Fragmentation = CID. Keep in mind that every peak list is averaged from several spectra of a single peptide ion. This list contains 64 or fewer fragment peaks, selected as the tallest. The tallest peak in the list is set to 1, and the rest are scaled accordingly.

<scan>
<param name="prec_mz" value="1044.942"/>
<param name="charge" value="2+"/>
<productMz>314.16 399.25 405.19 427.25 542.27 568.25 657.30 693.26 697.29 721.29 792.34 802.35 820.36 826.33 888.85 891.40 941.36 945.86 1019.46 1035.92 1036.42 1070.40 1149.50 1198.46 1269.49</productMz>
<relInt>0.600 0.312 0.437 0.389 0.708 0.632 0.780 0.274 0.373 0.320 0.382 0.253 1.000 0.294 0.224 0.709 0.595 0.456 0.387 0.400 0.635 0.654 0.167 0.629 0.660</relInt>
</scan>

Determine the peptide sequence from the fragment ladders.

From precursor m/z 1044.942 and charge 2+, the neutral mass comes to 2087.869 Da.

y ladder, starting at 19.018 for water plus a proton, read from the C-terminus:
y? 405.19: +386.17 = an unassigned stretch
y? 568.25: +163.06 = Y
y? 697.29: +129.04 = E
y? 826.33: +129.04 = E
y? 941.36: +115.03 = D
y? 1070.40: +129.04 = E
y? 1198.46: +128.06 = Q
y? 1269.49: +71.03 = A
From: last y ion; to: whole peptide (MH+); difference: 819.39 = an unassigned stretch

The b series goes from the N-terminus, and its starting value is a proton (1.007):
b? 314.16: +313.15 = an unassigned stretch
b? 427.25: +113.09 = L/I
b? 542.27: +115.02 = D
b? 657.30: +115.03 = D
b? 820.36: +163.06 = Y
b? 891.40: +71.04 = A
b? 1019.46: +128.06 = Q

These steps get as far as <gap 313.15>LDDYAQEDEEY<gap 386.17>, leaving the gaps open. I and L are not distinguished.

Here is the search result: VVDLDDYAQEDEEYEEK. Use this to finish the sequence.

VVD accounts for the 313.15 gap (calc. 313.164).
EEK accounts for the 386.17 gap (calc. 386.180).
Whole peptide: calculated 2087.870 Da, measured 2087.869.

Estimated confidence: confident
Peak assignments: 405.19 [y3], 568.25 [y4], 697.29 [y5], 826.33 [y6], 941.36 [y7], 1070.40 [y8], 1198.46 [y9], 1269.49 [y10], 945.86 [y15(2+)], 314.16 [b3], 427.25 [b4], 542.27 [b5], 657.30 [b6], 820.36 [b7], 891.40 [b8], 1019.46 [b9], 802.35 [b7-18], 399.25 [a4], 1035.92 [precursor-18(2+)], 1036.42 [precursor-17(2+)]